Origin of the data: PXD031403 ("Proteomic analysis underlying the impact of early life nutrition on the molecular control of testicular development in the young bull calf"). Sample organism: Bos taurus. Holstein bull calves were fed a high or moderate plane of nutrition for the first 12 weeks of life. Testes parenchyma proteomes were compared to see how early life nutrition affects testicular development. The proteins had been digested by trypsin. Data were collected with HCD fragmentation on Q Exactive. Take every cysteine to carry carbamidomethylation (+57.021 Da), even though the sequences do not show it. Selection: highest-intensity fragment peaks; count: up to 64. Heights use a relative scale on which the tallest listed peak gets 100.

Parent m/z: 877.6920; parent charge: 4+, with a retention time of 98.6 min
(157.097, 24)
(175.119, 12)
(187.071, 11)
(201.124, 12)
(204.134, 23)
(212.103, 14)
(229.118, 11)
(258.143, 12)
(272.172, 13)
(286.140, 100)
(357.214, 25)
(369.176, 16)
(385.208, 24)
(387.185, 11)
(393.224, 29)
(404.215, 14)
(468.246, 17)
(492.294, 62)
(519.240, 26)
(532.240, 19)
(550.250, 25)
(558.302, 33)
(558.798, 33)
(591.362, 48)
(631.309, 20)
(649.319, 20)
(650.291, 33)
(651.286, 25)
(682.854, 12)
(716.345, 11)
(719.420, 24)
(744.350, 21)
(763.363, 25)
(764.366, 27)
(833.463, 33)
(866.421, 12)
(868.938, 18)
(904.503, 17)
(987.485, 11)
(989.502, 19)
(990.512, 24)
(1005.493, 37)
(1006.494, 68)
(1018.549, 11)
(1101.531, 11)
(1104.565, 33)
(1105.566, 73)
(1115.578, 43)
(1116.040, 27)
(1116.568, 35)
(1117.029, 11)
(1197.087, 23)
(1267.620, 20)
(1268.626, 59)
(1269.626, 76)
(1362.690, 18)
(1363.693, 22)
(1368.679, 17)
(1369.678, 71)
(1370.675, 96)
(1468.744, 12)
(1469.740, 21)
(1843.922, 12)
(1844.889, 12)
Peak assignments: y1 (175.12), y3 (393.22), y4 (492.29), y5 (591.36), y6 (719.42), y7 (833.46), y8 (904.50), y9 (1018.55), y10++ (558.30), b6 (744.35), b16 (1843.92), b20++ (1197.09), y22-H2O++ (1268.63), int(KEE-H2O) (369.18), int(KEE) (387.19), int(KEEY) (550.25), y10++ isotope (558.80)
Hits: {"FSQMLHPIFEEASNVIKEEYPNANQVVFAR": "highly likely"}
Modified residues: none; Monoisotopic mass: 3506.7293 Da; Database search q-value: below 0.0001; Organism: Bos taurus; Neutral mass: 3506.739 Da; Order not fixed by the main ion series: F1-H6, P7-I16, K17-Y20, F28-A29
Apparently also in the isolation window: VGEVTYVELLMDAEGK/2 at m/z 876.94, with b2 (157.10), y2 (204.13), b3 (286.14), b4 (385.21), y4 (404.22), y5 (519.24), b6 (649.32), y7 (763.36), b9 (990.51), y9 (1005.49), y10 (1104.57), y11 (1267.62), y12 (1368.68)